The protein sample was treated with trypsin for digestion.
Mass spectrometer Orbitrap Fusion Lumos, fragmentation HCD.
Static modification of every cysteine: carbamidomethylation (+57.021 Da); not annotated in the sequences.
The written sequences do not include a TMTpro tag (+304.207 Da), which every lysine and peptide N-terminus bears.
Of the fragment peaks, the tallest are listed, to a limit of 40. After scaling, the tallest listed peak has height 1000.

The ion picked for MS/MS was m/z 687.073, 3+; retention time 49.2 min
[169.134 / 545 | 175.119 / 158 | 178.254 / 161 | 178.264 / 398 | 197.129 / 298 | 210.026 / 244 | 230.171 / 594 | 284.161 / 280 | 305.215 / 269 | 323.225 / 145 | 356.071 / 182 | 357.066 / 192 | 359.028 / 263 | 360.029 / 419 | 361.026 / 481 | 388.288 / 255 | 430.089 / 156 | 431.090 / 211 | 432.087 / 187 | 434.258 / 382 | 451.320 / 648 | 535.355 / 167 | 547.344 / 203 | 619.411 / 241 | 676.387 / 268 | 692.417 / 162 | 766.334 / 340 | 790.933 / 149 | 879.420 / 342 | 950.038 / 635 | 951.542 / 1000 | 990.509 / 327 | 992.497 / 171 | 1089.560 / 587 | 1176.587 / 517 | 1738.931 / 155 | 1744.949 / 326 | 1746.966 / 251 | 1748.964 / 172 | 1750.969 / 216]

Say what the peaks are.
tag ion	305.215
b1	434.258
y1	451.320
y3²⁺	535.355
b2	547.344
b3	676.387
y6²⁺	692.417
b6	990.509
b7	1176.587

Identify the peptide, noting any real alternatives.
EIEANEWKK
Chance of being right: 99%
Runners-up: none in contention

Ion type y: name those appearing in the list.
y1, y3 and y6.

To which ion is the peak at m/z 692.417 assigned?
Peak m/z 692.417 -> y6²⁺: the last 6 residues (ANEWKK), charge 2+.

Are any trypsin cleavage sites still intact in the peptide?
Cleavage was missed after K8, for a total of 1.

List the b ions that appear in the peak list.
b1, b2, b3, b6 and b7.